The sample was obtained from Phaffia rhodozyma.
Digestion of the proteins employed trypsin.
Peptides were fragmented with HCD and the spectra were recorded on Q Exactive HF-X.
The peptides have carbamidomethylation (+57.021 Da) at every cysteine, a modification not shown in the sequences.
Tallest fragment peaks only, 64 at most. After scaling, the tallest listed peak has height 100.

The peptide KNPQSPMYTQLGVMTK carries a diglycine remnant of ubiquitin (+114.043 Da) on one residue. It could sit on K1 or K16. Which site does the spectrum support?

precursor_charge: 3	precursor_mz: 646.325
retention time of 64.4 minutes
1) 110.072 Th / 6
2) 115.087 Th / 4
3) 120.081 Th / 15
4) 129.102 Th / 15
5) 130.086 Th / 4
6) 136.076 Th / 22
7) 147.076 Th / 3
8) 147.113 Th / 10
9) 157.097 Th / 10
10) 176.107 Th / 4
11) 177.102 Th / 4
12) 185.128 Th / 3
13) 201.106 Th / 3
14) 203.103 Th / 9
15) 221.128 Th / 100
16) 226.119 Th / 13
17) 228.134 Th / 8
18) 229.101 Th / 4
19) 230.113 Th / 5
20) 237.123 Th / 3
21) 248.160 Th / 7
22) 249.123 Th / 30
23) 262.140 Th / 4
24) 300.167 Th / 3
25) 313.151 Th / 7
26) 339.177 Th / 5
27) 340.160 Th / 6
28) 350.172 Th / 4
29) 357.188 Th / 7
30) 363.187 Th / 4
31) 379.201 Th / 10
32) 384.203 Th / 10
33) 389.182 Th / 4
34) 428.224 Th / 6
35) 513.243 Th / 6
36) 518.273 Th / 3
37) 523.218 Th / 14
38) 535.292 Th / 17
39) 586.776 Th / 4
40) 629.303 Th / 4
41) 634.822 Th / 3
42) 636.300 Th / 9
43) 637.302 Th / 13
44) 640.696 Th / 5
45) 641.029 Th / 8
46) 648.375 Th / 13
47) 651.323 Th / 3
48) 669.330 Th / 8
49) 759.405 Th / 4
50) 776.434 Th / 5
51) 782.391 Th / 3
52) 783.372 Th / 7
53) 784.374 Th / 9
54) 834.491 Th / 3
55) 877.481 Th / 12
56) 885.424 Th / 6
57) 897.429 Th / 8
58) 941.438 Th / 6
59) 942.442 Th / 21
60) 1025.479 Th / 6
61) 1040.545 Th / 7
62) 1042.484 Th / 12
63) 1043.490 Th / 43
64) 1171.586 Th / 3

Site assignment: K1 (K(gg)NPQSPMYTQLGVMTK). The site that agrees with y5 at 535.292, y6 at 648.375 and y8 at 877.481 is K1 and not K16.

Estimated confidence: 0.99
Assigned peaks:
129.10: y1-H2O
130.09: y1-NH3
136.08: immonium Y
147.11: y1
248.16: y2
313.15: internal-PQS
339.18: b2-H2O
340.16: b2-NH3
357.19: b2
379.20: y3
389.18: internal-GVMT
535.29: y5
634.82: y11++
636.30: b10-H2O++
648.38: y6
651.32: b5-H2O
669.33: b5
759.41: y7-NH3
776.43: y7
877.48: y8
897.43: b7
1040.55: y9
1042.48: b8-H2O
1171.59: y10
Another precursor seems to contribute: TFTGTFICTDK [z=2] - b2 249.12, y2 262.14, b3 350.17, y3 363.19, y4 523.22, y6 783.37, y8 941.44